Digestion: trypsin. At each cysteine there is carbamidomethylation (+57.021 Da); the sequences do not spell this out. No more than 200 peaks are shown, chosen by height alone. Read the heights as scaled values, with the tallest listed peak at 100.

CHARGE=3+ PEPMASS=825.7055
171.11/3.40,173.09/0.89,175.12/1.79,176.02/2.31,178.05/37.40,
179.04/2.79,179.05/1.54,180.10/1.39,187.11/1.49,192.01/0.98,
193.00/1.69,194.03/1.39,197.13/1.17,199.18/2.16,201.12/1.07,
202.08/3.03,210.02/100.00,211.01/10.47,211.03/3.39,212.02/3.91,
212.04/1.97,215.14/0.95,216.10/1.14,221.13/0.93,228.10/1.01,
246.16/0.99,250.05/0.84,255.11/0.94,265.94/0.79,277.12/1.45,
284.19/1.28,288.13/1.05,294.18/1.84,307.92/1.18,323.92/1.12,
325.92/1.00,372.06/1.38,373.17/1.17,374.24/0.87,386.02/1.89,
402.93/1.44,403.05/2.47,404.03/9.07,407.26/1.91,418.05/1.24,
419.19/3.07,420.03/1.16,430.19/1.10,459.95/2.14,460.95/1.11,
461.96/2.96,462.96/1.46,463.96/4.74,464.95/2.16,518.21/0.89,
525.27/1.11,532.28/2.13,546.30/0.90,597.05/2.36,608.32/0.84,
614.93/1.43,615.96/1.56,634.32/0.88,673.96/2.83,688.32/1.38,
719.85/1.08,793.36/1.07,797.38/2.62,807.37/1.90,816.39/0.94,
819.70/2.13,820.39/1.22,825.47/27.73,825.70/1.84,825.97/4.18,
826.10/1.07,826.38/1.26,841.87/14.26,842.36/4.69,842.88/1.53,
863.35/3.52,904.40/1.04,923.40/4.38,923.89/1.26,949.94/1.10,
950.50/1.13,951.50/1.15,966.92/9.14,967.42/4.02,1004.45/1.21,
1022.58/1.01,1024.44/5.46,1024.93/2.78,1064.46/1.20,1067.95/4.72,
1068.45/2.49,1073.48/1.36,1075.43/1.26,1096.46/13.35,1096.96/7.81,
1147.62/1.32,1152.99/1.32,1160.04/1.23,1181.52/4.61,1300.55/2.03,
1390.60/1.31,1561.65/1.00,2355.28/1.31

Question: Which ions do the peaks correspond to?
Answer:
175.12  y(1)
863.35  y(6)
1075.43  y(8)
1300.55  y(11)
841.87  y(14)^2
923.40  y(15)^2
966.92  y(16)^2
1024.44  y(17)^2
1067.95  y(18)^2
1096.46  y(19)^2
1152.99  y(20)^2
1181.52  y(21)^2
171.11  b(2)
284.19  b(3)
793.36  b(8)
525.27  b(6)-H2O
819.70  p-H2O^3
373.17  int. LGSD
967.42  y(16)^2 isotope
1024.93  y(17)^2 isotope
1068.45  y(18)^2 isotope
1096.96  y(19)^2 isotope

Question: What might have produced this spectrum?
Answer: LGLGSDSYPERPGAPDCAYYMR [0.99]

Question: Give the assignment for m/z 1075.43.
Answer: m/z 1075.43 is identified as y(8), representing the last 8 residues (PDCAYYMR), charge 1+.

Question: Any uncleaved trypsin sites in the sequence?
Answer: No.